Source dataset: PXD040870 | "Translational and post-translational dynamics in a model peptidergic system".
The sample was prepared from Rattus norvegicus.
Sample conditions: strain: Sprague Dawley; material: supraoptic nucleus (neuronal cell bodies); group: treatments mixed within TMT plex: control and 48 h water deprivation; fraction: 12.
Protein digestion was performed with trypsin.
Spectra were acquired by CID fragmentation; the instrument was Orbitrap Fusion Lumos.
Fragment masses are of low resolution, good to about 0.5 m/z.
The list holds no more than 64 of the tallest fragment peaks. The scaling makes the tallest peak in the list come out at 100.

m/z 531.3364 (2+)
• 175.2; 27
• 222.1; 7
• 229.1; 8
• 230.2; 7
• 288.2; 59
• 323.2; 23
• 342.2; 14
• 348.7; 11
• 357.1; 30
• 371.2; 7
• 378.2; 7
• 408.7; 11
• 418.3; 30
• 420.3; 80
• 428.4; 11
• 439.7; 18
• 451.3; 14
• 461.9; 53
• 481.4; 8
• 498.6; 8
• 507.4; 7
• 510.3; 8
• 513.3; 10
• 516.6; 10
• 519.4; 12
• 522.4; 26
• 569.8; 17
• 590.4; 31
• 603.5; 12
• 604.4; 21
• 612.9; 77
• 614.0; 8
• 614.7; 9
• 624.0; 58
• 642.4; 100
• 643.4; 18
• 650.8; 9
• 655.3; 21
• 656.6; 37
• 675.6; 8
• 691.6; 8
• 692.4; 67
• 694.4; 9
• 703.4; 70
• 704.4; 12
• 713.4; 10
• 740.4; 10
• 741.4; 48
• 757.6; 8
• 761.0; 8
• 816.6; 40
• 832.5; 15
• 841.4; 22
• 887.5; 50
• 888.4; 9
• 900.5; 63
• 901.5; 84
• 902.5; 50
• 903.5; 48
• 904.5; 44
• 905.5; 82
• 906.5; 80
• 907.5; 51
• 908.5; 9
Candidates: {"[TMTpro]-DVAILAR": "99%"}
PTMs: a TMTpro tag on the N-terminus; Molecular formula: C41[13C]7H85N11[15N]2O13; Precursor error: +1.6 ppm; Explained intensity: 28%; Backbone bonds with an ion: 6 of 6; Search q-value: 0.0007; Stretches of unproven order: none
Peak annotations:
y(1) 175.2
y(2)-NH3 229.1
y(3)-NH3 342.2
b(1) 420.3
b(2) 519.4
p-H2O^2 522.4
b(3) 590.4
y(6) 642.4
y(6) M+1 643.4
a(4) 675.6
b(4) 703.4
b(4) M+1 704.4
b(5) 816.6
b(6) 887.5
b(6) M+1 888.4